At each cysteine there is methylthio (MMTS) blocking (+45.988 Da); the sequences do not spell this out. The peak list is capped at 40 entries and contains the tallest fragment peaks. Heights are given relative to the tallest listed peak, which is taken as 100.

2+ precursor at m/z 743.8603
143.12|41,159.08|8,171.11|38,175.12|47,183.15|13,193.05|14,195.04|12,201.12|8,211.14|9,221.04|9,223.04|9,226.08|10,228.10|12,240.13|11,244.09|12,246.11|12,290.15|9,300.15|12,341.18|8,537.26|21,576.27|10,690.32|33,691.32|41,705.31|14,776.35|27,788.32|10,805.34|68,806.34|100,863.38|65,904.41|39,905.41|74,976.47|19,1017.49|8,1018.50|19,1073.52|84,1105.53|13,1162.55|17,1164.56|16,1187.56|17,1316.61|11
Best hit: AVENPLSANTAEDR
Confidence: 99%
Monoisotopic mass: 1485.7059 Da
Share of listed intensity explained: 46%
Bond coverage: 9 of 13
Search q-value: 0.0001
Source protein: Uncharacterized protein (AXG93_163s1270, A0A176VCA7)
Protein positions: 1264-1277
Taxon: Marchantia polymorpha
Measured neutral mass: 1485.706 Da
Order taken from the database: A1-V2, N9-E12
Fragment annotation:
y1 +R 175.12
y2 +D 290.15
y6 705.31
y7 +A 776.35
y8 +S 863.38
y9 +L 976.47
y10 +P 1073.52
y10²⁺ 537.26
y11 +N 1187.56
y12 +E 1316.61
b2 +AV 171.11
b3 +E 300.15
a2 143.12
SA internal 159.08
PL-CO internal 183.15
LS internal 201.12
PL internal 211.14
EN-H2O internal 226.08
EN internal 244.09

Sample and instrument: This sample is of Marchantia polymorpha origin. Peptides were generated by digestion with trypsin. Which instrument and fragmentation? Orbitrap Exploris 480 and HCD.